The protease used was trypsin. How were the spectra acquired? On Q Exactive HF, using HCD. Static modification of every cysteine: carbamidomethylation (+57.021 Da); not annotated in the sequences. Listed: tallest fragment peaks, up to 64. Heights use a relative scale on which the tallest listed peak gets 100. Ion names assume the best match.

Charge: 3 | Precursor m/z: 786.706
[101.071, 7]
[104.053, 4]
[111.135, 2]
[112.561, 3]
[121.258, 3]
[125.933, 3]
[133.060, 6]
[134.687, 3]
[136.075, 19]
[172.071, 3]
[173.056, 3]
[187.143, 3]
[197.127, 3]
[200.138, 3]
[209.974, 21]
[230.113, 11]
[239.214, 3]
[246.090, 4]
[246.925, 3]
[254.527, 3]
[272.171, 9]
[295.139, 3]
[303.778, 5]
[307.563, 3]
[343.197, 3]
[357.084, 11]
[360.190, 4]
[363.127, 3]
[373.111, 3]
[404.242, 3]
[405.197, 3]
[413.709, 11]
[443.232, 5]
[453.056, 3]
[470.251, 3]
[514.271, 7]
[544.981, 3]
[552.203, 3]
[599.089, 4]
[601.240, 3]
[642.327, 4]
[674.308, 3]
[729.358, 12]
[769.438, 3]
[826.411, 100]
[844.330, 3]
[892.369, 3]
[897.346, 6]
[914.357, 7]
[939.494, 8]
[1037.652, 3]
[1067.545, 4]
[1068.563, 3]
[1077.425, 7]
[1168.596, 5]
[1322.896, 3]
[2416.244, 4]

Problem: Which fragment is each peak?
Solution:
| m/z | ion |
|---|---|
| 826.411 | y8 |
| 136.075 | imm Y |
| 729.358 | y7 |
| 413.709 | y8(2+) |
| 230.113 | TQ internal |
| 272.171 | y2 |
| 939.494 | y9 |
| 914.357 | b8 |
| 101.071 | imm Q |
| 1077.425 | b9 |
| 514.271 | y5 |
| 897.346 | b8-17 |
| 1168.596 | y11 |
| 443.232 | y4 |
| 104.053 | imm M |
| 246.090 | b2 |
| 642.327 | y6 |
| 1067.545 | y10 |
| 470.251 | y9(2+) |
| 405.197 | y8-17(2+) |
| 343.197 | ITQ internal |
| 172.071 | NG internal |

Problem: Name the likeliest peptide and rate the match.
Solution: MNGYYDVAYITQIPSQAGNPR (prob. 99%)

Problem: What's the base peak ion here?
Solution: The ion y8 accounts for m/z 826.411: the last 8 residues (PSQAGNPR), charge 1+.

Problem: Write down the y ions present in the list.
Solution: y2, y4, y5, y6, y7, y8, y9, y10 and y11.

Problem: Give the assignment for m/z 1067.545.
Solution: The m/z 1067.545 peak is y10, meaning the last 10 residues (QIPSQAGNPR), charge 1+.